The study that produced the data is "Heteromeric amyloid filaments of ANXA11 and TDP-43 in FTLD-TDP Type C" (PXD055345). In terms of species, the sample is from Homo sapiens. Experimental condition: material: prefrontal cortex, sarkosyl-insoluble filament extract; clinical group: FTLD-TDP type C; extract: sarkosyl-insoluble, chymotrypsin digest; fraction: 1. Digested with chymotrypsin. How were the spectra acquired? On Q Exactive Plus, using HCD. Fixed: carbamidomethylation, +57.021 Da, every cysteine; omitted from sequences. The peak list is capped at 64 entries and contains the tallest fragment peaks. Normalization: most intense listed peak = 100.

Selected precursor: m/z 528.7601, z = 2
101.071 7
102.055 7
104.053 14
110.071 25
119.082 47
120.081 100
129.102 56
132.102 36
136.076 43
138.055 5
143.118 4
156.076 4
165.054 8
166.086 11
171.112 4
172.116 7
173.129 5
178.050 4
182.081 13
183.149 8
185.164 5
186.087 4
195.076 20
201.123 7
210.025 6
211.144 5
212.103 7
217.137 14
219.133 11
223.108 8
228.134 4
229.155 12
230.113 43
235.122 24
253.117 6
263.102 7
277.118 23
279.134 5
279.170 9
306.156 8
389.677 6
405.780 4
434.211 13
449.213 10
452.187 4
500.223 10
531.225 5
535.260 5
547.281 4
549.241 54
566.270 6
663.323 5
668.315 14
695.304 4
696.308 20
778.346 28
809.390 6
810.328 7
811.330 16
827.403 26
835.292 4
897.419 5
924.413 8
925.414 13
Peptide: TQPHAQDFL
Probability correct: 0.99
Modified residues: none
Chemical formula: C47H69N13O15
Error: +1.9 ppm
Bonds covered: 5 of 8
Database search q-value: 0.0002
Source protein: Malonate--CoA ligase ACSF3, mitochondrial (ACSF3, Q4G176)
Protein's organism: Homo sapiens
Precursor neutral mass: 1055.506 Da
Annotation: 101.071 immonium Q | 110.071 immonium H | 120.081 immonium F | 132.102 y1 | 212.103 b2-H2O | 230.113 b2 | 279.170 y2 | 306.156 PHA internal | 389.677 b7^2+ | 434.211 QPHA internal | 452.187 HAQD internal | 535.260 b5 | 549.241 PHAQD internal | 663.323 b6 | 696.308 PHAQDF internal | 778.346 b7 | 809.390 y7-H2O | 827.403 y7 | 897.419 a8 | 925.414 b8